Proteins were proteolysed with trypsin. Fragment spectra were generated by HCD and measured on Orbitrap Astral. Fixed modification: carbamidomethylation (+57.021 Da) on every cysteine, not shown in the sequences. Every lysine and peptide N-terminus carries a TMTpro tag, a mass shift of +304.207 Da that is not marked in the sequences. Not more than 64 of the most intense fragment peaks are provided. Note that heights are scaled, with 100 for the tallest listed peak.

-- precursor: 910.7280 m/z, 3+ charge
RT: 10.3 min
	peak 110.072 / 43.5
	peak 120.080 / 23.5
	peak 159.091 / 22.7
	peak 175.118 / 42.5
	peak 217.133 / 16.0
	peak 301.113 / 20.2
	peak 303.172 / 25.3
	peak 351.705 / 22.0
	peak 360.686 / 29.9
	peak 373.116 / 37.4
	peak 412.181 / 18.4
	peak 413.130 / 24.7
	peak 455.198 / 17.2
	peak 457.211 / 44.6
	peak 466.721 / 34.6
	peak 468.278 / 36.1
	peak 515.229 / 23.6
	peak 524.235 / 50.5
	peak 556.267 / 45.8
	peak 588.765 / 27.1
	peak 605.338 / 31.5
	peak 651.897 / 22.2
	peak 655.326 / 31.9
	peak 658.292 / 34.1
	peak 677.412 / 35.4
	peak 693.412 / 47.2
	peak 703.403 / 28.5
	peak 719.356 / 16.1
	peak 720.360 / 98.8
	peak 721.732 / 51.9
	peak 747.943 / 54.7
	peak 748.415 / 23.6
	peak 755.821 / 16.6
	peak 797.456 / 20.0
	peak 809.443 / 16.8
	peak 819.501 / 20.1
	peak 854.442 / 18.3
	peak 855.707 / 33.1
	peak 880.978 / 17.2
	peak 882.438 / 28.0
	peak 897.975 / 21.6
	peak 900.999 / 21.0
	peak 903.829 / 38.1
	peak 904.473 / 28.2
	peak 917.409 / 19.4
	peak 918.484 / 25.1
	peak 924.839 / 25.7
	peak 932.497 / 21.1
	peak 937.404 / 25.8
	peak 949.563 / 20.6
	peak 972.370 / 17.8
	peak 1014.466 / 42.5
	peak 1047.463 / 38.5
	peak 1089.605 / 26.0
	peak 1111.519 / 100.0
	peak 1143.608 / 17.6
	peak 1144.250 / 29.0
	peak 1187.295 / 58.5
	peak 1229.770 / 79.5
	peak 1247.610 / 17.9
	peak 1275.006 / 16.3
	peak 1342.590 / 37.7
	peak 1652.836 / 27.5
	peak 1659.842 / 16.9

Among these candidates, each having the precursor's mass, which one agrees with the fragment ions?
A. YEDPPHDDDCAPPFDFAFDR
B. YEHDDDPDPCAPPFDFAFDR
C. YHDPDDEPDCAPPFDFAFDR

C, namely YHDPDDEPDCAPPFDFAFDR.

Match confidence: firm
Interpreted peaks: y(9)+ (1111.519), b(3)+ (720.360), b(6)++ (524.235), y(9)++ (556.267), internal PPFD (457.211), imm(H) (110.072), y(8)+ (1014.466), y(1)+ (175.118), b(6)+ (1047.463), y(11)+ (1342.590), internal PDC (373.116), b(1)+ (468.278), b(5)++ (466.721), y(5)+ (655.326), b(2)+ (605.338), b(3)++ (360.686), b(7)++ (588.765), b(2)++ (303.172), b(6)-H2O++ (515.229), imm(F) (120.080), y(7)+ (917.409)